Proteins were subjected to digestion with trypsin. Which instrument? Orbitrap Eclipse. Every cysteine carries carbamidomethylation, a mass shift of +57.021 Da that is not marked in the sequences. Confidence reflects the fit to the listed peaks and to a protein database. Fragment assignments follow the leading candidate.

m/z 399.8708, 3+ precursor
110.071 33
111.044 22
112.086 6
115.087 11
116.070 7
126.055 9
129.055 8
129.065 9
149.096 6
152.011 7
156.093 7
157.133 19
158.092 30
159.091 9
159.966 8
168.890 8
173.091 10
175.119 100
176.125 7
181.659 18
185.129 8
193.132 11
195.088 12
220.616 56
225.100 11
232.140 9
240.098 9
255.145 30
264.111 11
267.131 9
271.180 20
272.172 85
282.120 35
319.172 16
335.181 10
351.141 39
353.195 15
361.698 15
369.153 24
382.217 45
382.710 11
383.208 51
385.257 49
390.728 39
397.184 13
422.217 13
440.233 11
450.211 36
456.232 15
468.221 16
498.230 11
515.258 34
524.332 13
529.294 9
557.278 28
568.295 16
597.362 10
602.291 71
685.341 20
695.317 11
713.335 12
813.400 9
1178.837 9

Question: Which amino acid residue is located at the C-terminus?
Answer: Arginine, i.e. R.

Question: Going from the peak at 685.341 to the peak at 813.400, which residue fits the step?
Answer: The residue matching the gap of 128.059 is glutamine (Q), residue mass 128.059.

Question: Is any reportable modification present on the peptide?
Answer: The answer is no.

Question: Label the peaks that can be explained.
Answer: immonium H (110.071); immonium R-NH3 (112.086); a2 (157.133); y1-NH3 (158.092); y1 (175.119); b2 (185.129); y2 (232.140); y3 (319.172); y4 (456.232); y5 (557.278); y6 (685.341); y7 (813.400)

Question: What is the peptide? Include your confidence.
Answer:
1. LAEAQQTHSGR (almost certain, 99%)
Further peaks fit a co-eluting peptide: SGHSVQSDQPR, 3+, precursor 399.86. Ions: y2 (272.172); b3 (282.120); b4 (369.153); b5 (468.221); y4 (515.258); y5 (602.291)